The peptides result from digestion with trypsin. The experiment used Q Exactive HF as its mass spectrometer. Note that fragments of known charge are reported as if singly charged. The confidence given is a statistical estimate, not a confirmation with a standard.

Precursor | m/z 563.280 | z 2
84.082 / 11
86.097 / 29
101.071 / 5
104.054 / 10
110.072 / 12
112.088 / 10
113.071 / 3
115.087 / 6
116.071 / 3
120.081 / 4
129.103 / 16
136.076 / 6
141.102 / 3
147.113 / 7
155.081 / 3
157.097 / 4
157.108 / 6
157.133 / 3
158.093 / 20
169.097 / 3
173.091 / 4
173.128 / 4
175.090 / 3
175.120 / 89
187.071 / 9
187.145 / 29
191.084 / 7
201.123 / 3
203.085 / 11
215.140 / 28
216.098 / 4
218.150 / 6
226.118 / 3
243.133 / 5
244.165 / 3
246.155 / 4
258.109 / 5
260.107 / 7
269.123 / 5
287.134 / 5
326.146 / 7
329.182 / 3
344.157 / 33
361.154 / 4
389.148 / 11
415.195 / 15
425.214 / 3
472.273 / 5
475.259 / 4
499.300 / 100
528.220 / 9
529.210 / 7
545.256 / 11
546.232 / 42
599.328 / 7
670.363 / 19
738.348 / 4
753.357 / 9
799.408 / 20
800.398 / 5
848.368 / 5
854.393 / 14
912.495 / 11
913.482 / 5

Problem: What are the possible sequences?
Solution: ATVTYDQATR
Estimated probability: 98%

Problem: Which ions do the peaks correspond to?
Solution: 101.071 immonium Q, 112.088 immonium R-NH3, 136.076 immonium Y, 155.081 b2-H2O, 157.108 y1-H2O, 158.093 y1-NH3, 173.091 b2, 175.120 y1, 244.165 a3, 287.134 y5-NH3^2+, 475.259 y4, 753.357 y6, 854.393 y7

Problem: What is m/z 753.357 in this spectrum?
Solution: Peak at m/z 753.357, assigned y6: the last 6 residues (YDQATR), charge 1+.

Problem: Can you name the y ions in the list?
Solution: y1, y4, y6 and y7.